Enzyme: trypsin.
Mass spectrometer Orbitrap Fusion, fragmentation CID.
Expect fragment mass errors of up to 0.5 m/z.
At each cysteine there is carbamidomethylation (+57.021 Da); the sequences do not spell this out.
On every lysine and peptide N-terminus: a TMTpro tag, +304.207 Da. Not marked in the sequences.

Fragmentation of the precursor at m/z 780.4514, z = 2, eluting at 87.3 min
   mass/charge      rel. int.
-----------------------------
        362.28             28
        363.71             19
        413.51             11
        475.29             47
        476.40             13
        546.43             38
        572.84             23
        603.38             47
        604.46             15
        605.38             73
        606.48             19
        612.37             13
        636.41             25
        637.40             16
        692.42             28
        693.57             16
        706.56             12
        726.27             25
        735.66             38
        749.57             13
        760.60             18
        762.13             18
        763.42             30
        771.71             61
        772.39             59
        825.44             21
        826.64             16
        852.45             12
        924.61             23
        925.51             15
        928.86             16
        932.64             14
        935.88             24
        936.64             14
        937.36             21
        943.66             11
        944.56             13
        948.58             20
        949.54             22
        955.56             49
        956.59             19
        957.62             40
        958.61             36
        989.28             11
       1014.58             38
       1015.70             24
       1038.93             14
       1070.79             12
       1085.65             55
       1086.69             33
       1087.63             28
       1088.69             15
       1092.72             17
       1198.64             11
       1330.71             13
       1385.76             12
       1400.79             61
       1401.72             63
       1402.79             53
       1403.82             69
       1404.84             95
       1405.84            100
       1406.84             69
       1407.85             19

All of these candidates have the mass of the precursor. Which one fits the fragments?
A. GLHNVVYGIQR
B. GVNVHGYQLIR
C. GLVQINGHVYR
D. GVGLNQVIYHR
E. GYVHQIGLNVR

It's A: GLHNVVYGIQR. Looking at matched b and y ions, we get 16 for A, 7 for B, 6 for C, 6 for D and 5 for E.

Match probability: 0.99
Fragment annotation:
636.41 → y5+
948.58 → y8+
1085.65 → y9+
1198.64 → y10+
362.28 → b1+
475.29 → b2+
612.37 → b3+
825.44 → b5+
413.51 → b5++
924.61 → b6+
572.84 → b8++
1385.76 → b10+
771.71 → precursor-H2O++
476.40 → b2+ iso1
925.51 → b6+ iso1
1086.69 → y9+ iso1